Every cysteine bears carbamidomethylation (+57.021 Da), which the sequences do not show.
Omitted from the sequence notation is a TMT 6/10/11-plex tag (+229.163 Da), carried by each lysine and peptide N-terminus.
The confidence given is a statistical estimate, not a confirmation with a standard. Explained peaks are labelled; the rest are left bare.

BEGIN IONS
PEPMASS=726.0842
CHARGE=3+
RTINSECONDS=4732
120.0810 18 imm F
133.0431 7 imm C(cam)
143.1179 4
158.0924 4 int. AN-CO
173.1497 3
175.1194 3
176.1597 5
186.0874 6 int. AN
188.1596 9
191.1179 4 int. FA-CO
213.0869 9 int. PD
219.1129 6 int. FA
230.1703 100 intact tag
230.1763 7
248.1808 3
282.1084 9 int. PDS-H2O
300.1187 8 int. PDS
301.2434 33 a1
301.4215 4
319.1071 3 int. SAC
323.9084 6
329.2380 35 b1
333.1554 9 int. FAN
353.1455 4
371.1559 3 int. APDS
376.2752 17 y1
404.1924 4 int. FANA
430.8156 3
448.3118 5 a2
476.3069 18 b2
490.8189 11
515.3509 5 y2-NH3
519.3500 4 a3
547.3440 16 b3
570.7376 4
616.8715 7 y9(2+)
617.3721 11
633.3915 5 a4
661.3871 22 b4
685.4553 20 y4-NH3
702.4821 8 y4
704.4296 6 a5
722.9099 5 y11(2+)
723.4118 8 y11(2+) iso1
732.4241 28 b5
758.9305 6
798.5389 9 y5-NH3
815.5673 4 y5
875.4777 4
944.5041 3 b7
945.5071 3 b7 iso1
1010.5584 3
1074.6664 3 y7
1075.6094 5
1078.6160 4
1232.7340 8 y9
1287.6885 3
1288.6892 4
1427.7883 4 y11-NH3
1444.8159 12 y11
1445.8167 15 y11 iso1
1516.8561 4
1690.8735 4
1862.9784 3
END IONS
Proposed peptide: VFANAPDSACVIGLRK, probability 0.99
Elemental formula: C91[13C]8H164N24[15N]2O26S | Theoretical neutral mass: 2175.2240 Da | Matched intensity: 81% | Bond coverage: 10 of 15 | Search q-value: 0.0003 | Measured neutral mass: 2175.231 Da | Order not shown by the fragments: P6-D7, S8-A9, C10-V11, G13-R15

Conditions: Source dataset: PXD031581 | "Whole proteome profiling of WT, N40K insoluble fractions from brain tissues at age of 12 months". Sample source (organism): Mus musculus. Sample conditions: run type: fraction series; material: hippocampus; time: 12 months of age; extract: RIPA-insoluble fraction (8 M urea, 2% SDS); tmt mix: wild type and N40K transgenic; fraction: 29. Digestion protease: trypsin. Fragmentation was carried out by HCD, with Q Exactive HF as the instrument.